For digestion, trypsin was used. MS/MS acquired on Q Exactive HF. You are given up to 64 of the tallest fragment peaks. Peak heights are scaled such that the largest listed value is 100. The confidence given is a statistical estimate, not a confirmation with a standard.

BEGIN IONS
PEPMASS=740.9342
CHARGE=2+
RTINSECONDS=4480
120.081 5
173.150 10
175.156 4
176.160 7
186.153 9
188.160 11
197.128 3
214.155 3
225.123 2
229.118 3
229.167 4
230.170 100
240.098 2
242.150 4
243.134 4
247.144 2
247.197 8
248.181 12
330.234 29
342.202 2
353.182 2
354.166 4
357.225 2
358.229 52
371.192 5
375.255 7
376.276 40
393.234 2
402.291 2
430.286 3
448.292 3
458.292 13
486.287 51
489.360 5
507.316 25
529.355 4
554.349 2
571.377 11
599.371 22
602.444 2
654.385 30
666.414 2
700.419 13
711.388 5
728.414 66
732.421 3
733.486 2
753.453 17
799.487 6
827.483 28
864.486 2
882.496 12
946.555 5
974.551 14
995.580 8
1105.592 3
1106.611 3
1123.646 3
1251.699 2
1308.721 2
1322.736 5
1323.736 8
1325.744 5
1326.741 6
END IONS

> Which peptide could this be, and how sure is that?
#1 (tmt)-QQLEVFMK(tmt)	0.99

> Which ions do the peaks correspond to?
  376.276 y1
  507.316 y2
  654.385 y3
  753.453 y4
  882.496 y5
  995.580 y6
  1123.646 y7
  358.229 b1
  486.287 b2
  599.371 b3
  728.414 b4
  827.483 b5
  974.551 b6
  1105.592 b7
  864.486 y5-18
  1106.611 y7-17
  711.388 b4-17
  330.234 a1
  458.292 a2
  571.377 a3
  700.419 a4
  799.487 a5
  946.555 a6
  732.421 precursor-17^2
  214.155 int. QL-28
  225.123 int. LE-18
  229.118 int. EV
  242.150 int. QL
  243.134 int. LE
  247.144 int. VF
  342.202 int. LEV
  353.182 int. QLE-18
  371.192 int. QLE
  120.081 F immonium
  230.170 tag ion

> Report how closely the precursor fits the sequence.
+0.9 ppm, based on a calculated m/z of 740.9335.

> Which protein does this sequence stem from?
Betaine--homocysteine S-methyltransferase 1 (Bhmt, O35490), residues 143 to 150; number of other genes with the same peptide: 1.